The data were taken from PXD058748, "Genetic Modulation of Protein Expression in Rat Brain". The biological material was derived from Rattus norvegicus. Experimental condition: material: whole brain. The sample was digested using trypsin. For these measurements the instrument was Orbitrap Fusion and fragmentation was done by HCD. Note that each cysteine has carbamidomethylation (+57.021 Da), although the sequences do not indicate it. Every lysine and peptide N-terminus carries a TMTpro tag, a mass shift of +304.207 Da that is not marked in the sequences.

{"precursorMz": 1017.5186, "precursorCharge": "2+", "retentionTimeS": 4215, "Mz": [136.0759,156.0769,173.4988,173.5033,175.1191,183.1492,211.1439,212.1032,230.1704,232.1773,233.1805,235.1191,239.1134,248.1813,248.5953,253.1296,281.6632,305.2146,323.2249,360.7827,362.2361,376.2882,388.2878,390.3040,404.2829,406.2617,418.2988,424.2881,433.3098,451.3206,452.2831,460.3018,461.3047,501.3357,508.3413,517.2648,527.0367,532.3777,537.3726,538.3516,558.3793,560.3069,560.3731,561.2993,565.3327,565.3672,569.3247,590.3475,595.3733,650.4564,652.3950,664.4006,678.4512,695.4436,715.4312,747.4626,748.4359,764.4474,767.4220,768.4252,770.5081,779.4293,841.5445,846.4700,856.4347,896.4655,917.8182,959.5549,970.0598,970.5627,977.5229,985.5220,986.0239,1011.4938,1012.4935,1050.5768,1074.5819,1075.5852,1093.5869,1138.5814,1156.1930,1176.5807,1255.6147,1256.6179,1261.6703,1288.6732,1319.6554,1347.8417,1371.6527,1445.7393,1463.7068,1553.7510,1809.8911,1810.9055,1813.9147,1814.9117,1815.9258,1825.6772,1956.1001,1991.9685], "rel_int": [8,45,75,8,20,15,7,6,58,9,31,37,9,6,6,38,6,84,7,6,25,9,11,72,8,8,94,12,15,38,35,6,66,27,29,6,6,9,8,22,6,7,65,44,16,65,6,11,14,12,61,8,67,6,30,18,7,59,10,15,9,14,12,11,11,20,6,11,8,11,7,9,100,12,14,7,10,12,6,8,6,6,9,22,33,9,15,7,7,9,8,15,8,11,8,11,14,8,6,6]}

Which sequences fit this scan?
1. IM[Oxidation]VDMLDEDGSGK	99%

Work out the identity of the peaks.
305.2146,intact tag
390.3040,a1+
418.2988,b1+
433.3098,y1-H2O+
451.3206,y1+
501.3357,b2-CH4SO+
508.3413,y2+
565.3327,b2+
595.3733,y3+
652.3950,y4+
664.4006,b3+
715.4312,b4-CH4SO+
767.4220,y5+
779.4293,b4+
846.4700,b5-CH4SO+
896.4655,y6+
959.5549,b6-CH4SO+
985.5220,p-CH4SO++
1011.4938,y7+
1012.4935,y7+ M+1
1074.5819,b7-CH4SO+
1075.5852,b7-CH4SO+ M+1
1138.5814,b7+
1255.6147,y9+